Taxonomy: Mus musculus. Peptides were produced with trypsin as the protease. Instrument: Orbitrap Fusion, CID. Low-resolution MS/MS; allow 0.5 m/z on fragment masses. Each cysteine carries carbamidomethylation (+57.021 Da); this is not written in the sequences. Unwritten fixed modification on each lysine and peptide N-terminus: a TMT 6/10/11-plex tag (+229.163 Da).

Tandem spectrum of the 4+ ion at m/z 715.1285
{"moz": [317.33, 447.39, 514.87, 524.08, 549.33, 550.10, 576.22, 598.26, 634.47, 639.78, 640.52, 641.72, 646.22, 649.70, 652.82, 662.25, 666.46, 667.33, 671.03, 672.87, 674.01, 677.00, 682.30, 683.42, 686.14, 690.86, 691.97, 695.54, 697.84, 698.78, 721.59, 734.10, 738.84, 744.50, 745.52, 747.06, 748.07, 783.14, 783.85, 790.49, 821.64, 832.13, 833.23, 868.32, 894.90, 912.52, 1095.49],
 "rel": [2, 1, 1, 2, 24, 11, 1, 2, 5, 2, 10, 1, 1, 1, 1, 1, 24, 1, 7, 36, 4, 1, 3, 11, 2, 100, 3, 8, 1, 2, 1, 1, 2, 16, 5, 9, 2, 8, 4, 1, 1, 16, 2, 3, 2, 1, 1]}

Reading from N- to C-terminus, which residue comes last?
K, that is, lysine.

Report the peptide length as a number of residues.
Residue count: 18.

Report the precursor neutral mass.
2856.485 Da, calculated as (m/z − 1.00728) × 4.

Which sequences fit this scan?
* SPGEAKS[Phospho]PAEPKS[Phospho]PAEAK 95%

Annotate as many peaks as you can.
ion	m/z
y5+	744.50
y8++	683.42
y10++	783.85
y11++	832.13
b9++	682.30
b10++	747.06
y8-H3PO4++	634.47
y9-H3PO4++	698.78
b13-H3PO4+++	672.87
precursor-H3PO4++++	690.86
y5+ isotope	745.52

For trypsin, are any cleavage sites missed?
Total missed: 2 (after K6 and K12).

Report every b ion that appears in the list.
b9 and b10.

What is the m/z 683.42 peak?
At m/z 683.42: y8++, corresponding to the last 8 residues (PKSPAEAK), charge 2+.

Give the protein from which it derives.
Neurofilament heavy polypeptide (Nefh, P19246), residues 679 to 696.